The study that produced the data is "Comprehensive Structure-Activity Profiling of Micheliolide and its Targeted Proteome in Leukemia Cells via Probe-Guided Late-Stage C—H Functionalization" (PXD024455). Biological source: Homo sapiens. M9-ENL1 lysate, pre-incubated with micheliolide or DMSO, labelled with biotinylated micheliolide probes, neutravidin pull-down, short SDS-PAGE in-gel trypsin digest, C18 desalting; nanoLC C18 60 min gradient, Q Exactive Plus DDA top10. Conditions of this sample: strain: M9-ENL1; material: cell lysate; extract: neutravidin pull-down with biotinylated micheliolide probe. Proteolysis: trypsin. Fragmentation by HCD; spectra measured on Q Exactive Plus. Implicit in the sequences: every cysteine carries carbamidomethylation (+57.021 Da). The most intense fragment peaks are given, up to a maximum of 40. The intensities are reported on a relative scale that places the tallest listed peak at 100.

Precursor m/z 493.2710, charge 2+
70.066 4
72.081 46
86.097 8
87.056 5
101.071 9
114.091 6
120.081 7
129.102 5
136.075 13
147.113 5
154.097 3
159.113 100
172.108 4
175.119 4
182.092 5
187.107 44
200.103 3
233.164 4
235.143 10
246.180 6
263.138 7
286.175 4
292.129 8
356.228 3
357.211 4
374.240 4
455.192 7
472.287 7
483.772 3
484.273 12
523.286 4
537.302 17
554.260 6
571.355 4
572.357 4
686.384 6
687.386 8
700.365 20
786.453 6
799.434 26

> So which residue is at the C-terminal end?
Lysine (K)

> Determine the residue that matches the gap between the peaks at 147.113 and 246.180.
The gap is 99.067, which matches valine (V), residue mass 99.068.

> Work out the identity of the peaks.
72.081 V immonium
101.071 Q immonium
129.102 y1-H2O+
136.075 Y immonium
147.113 y1+
159.113 a2+
187.107 b2+
235.143 internal-VY-CO
246.180 y2+
263.138 internal-VY
286.175 b3+
292.129 internal-YQ
356.228 y3-H2O+
357.211 y3-NH3+
374.240 y3+
455.192 internal-YYQ
537.302 y4+
554.260 internal-VYYQ
700.365 y5+
799.434 y6+

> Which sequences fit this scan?
SVVYYQVK
Match confidence: 0.99